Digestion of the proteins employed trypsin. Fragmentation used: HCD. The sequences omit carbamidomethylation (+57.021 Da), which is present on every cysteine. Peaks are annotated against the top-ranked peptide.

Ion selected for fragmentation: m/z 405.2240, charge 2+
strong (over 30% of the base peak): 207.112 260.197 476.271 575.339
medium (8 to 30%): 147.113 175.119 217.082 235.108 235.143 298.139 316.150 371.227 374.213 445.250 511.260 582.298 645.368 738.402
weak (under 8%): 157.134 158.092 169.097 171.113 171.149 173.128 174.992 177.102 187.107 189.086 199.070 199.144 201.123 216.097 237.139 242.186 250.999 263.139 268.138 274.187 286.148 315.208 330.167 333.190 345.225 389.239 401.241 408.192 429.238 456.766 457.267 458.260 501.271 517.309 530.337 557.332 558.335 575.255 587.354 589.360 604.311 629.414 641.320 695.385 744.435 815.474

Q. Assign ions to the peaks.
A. y1 147.113 | internal VS-H2O 169.097 | internal VS 187.107 | internal SE-CO 189.086 | internal SE-H2O 199.070 | a2 207.112 | internal SE 217.082 | b2 235.108 | internal YV-CO 235.143 | y2-H2O 242.186 | y2 260.197 | internal YV 263.139 | internal VSE-H2O 298.139 | internal VSE 316.150 | internal SEL 330.167 | y3-H2O 371.227 | y3 389.239 | y4-H2O 458.260 | y4 476.271 | y5-H2O 557.332 | y5 575.339 | y6 738.402

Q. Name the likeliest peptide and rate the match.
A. AYVSELK
Probability correct: 99%